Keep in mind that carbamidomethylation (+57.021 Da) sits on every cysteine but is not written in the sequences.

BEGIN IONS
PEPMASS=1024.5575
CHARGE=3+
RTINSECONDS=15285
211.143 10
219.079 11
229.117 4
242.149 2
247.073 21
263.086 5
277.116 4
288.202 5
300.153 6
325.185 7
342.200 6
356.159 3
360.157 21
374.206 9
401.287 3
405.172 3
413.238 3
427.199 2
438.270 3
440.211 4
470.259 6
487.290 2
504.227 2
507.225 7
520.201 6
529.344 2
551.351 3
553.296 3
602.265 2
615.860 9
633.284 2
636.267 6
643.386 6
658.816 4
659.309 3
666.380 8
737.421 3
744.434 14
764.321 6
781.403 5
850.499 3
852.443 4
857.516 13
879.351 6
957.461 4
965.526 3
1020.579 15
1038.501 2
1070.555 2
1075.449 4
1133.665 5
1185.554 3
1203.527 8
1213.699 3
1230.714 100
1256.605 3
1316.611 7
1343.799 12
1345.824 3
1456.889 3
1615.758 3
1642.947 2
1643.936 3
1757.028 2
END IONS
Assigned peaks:
m/z 288.202: y2 +LR
m/z 401.287: y3 +I
m/z 529.344: y4 +Q
m/z 643.386: y5 +N
m/z 744.434: y6 +T
m/z 857.516: y7 +I
m/z 1020.579: y8 +Y
m/z 1133.665: y9 +L
m/z 1230.714: y10 +P
m/z 615.860: y10++
m/z 1343.799: y11 +L
m/z 1456.889: y12 +L
m/z 1642.947: y14 +DA
m/z 247.073: b2 +DM
m/z 360.157: b3 +I
m/z 507.225: b4 +F
m/z 636.267: b5 +E
m/z 764.321: b6 +Q
m/z 879.351: b7 +D
m/z 1203.527: b10 +PVQ
m/z 1316.611: b11 +I
m/z 1615.758: b14 +LDA
m/z 219.079: a2
m/z 211.143: int LP
m/z 229.117: int LD
m/z 242.149: int QI
m/z 277.116: int FE
m/z 300.153: int LDA
m/z 325.185: int PVQ
m/z 342.200: int ILD
m/z 374.206: int PLY
m/z 405.172: int FEQ
m/z 413.238: int ILDA
m/z 438.270: int PVQI
m/z 440.211: int QDPV
m/z 470.259: int QILD
m/z 487.290: int LPLY
m/z 520.201: int FEQD
m/z 551.351: int PVQIL
m/z 666.380: int PVQILD
First choice: DMIFEQDPVQILDALLPLYITNQILR, probability 99%
Modifications: none
Elemental formula: C141H227N33O41S
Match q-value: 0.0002
Precursor neutral mass: 3070.651 Da
Residues the ladder does not order: D1-M2, P8-Q10, D13-A14, L25-R26

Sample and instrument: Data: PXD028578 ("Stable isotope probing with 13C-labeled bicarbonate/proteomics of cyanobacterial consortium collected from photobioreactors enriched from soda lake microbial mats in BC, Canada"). Sample source (organism): Phormidium sp. OSCR. Protease used: trypsin. Instrument and fragmentation method: Q Exactive, HCD.